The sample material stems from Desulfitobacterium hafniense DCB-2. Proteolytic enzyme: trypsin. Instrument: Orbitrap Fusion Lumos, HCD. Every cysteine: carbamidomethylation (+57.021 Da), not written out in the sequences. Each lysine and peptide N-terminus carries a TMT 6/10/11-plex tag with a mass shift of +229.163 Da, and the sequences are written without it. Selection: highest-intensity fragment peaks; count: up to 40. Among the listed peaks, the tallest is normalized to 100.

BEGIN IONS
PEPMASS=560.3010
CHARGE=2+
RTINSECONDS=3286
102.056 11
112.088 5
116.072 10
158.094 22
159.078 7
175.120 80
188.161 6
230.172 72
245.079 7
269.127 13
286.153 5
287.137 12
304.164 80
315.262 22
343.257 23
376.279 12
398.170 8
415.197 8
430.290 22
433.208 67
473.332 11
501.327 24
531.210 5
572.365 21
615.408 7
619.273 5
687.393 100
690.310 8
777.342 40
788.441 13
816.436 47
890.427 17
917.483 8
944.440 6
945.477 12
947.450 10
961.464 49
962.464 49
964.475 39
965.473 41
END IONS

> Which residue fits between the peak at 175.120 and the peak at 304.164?
It works out to 129.044, which fits glutamate (E) (residue mass 129.043).

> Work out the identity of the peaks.
175.120 is y1+ +R; 304.164 is y2+ +E; 433.208 is y3+ +E; 619.273 is y5+ +AD; 690.310 is y6+ +A; 777.342 is y7+ +S; 343.257 is b1+ +L; 430.290 is b2+ +S; 501.327 is b3+ +A; 572.365 is b4+ +A; 687.393 is b5+ +D; 816.436 is b6+ +E; 945.477 is b7+ +E; 158.094 is y1-NH3+; 286.153 is y2-H2O+; 287.137 is y2-NH3+; 415.197 is y3-H2O+; 531.210 is y4-NH3+; 315.262 is a1+; 473.332 is a3+; 788.441 is a6+; 917.483 is a7+; 159.078 is internal SA; 245.079 is internal DE; 102.056 is imm. E; 112.088 is imm. R-NH3; 230.172 is whole tag

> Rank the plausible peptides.
LSAADEER
Confidence in the match: 99%

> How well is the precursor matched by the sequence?
With a calculated m/z of 560.2958, the error comes to +9.3 ppm.